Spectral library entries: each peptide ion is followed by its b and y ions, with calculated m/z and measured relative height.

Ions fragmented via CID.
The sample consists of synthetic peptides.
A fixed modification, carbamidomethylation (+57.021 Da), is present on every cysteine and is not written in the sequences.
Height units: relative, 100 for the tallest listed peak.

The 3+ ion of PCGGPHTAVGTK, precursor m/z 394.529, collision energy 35
147.1128 6 y1
238.1474 1 y5^2
248.1605 1 y2
258.0907 20 b2
288.6712 2 y6^2
303.6263 40 b6^2
305.1819 6 y3
315.1122 2 b3
354.1501 20 b7^2
357.2007 1 y7^2
372.1336 6 b4
404.2504 8 y4
405.7271 4 y8^2
434.2378 3 y9^2
439.2029 8 b9^2
462.7485 77 y10^2
467.7136 7 b10^2
469.1864 9 b5
475.2875 19 y5
518.2375 12 b11^2
542.7639 100 y11^2
576.3351 33 y6
606.2453 2 b6
707.2930 1 b7
713.3940 2 y7
778.3301 2 b8
810.4468 1 y8
867.4683 1 y9
877.3985 1 b9
934.4200 1 b10

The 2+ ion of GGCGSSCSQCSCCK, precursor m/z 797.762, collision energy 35
307.1435 18 y2
419.1343 6 b5
465.1673 21 y7^2
467.1741 100 y3
506.1664 8 b6
554.2061 98 y4
660.7254 4 y11^2
666.1970 4 b7
714.2368 19 y5
740.7407 22 y12^2
753.2291 83 b8
769.2515 19 y13^2
881.2876 20 b9
929.3274 27 y7
1041.3182 16 b10
1089.3580 43 y8
1128.3503 4 b11
1176.3900 51 y9
1263.4221 48 y10
1288.3810 5 b12
1448.4116 31 b13

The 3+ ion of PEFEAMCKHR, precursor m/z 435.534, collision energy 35
156.5926 6 y2^2
175.1190 12 y1
220.6400 1 y3^2
227.1026 19 b2
300.6554 5 y4^2
312.1779 20 y2
366.1756 5 y5^2
374.1711 5 b3
401.6942 33 y6^2
440.2728 4 y3
466.2155 9 y7^2
497.2121 4 b8^2
503.2137 7 b4
539.7497 100 y8^2
565.7415 3 b9^2
574.2507 10 b5
600.3035 10 y4
604.2710 69 y9^2
705.2913 5 b6
731.3439 2 y5
802.3811 3 y6
865.3219 2 b7
931.4236 1 y7
993.4169 2 b8

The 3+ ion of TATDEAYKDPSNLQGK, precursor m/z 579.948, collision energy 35
173.0921 2 b2
204.1343 1 y2
223.1421 1 y4^2
274.1397 1 b3
280.1635 1 y5^2
323.6796 1 y6^2
332.1928 1 y3
372.2060 10 y7^2
389.1667 1 b4
429.7194 2 y8^2
445.2769 1 y4
493.7669 3 y9^2
498.2195 3 b9^2
518.2093 1 b5
546.7458 1 b10^2
559.3198 6 y5
575.2986 1 y10^2
589.2464 1 b6
590.2618 1 b11^2
610.8171 11 y11^2
646.3519 2 y6
647.2833 1 b12^2
675.3384 9 y12^2
703.8253 1 b13^2
732.8519 11 y13^2
743.4046 11 y7
752.3098 1 b7
767.8546 1 b14^2
783.3757 100 y14^2
796.3654 1 b15^2
818.8943 4 y15^2
858.4316 4 y8
880.4047 1 b8
986.5266 1 y9
995.4316 2 b9
1179.5165 1 b11

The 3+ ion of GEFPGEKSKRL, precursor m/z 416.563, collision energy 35
132.1019 1 y1
187.0713 10 b2
252.1686 1 y4^2
288.2030 1 y2
334.1397 4 b3
373.1794 1 b7^2
380.7374 1 y6^2
409.2481 1 y7^2
416.2980 1 y3
416.6954 1 b8^2
431.1925 1 b4
457.7745 80 y8^2
480.7429 1 b9^2
488.2140 1 b5
503.3300 1 y4
531.3087 100 y9^2
558.7935 1 b10^2
595.8300 1 y10^2
617.2566 1 b6
631.4250 1 y5
745.3515 1 b7
760.4676 1 y6
817.4890 1 y7
914.5418 1 y8

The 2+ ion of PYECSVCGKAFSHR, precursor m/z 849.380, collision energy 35
261.1234 7 b2
312.1779 7 y2
390.1660 27 b3
399.2099 25 y3
531.2691 3 y9^2
541.2257 1 b9^2
546.2783 40 y4
550.1966 20 b4
574.7851 3 y10^2
617.3154 79 y5
637.2286 7 b5
650.2784 1 b11^2
654.8004 37 y11^2
719.3217 69 y12^2
736.2971 10 b6
745.4104 17 y6
762.3239 3 b13^2
800.8534 37 y13^2
802.4318 71 y7
896.3277 6 b7
953.3492 2 b8
962.4625 100 y8
1061.5309 25 y9
1081.4441 23 b9
1148.5630 34 y10
1152.4812 19 b10
1299.5497 19 b11
1308.5936 31 y11
1386.5817 7 b12
1437.6362 9 y12
1523.6406 21 b13
1600.6995 1 y13

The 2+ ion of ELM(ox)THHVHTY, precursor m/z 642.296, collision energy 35
283.1288 49 y2
383.1711 5 b6^2
390.1693 4 b3
420.1878 72 y3
447.7145 2 y7^2
491.2170 11 b4
501.2347 100 b8^2
519.2562 24 y4
521.2322 59 y8^2
551.7585 63 b9^2
577.7742 34 y9^2
628.2759 34 b5
656.3151 45 y5
765.3348 31 b6
793.3740 21 y6
864.4033 64 b7
894.4217 21 y7
1001.4622 58 b8
1041.4570 19 y8
1154.5411 2 y9

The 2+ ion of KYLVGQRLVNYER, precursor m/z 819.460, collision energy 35
292.1656 7 b2
304.1616 3 y2
345.2027 1 b6^2
397.2138 1 y6^2
405.2496 11 b3
423.2532 1 b7^2
467.2249 10 y3
475.2643 2 y7^2
504.3181 16 b4
529.3295 3 b9^2
539.2936 4 y8^2
561.3395 6 b5
567.8044 3 y9^2
581.2678 23 y4
586.3510 5 b10^2
617.3386 11 y10^2
667.8826 5 b11^2
673.8806 25 y11^2
680.3362 18 y5
689.3981 11 b6
732.4039 12 b12^2
755.4122 94 y12^2
793.4203 66 y6
845.4992 24 b7
949.5214 4 y7
958.5833 8 b8
1057.6517 33 b9
1077.5800 3 y8
1134.6014 7 y9
1171.6946 21 b10
1233.6698 4 y10
1334.7579 8 b11
1346.7539 3 y11
1463.8005 100 b12
1509.8173 1 y12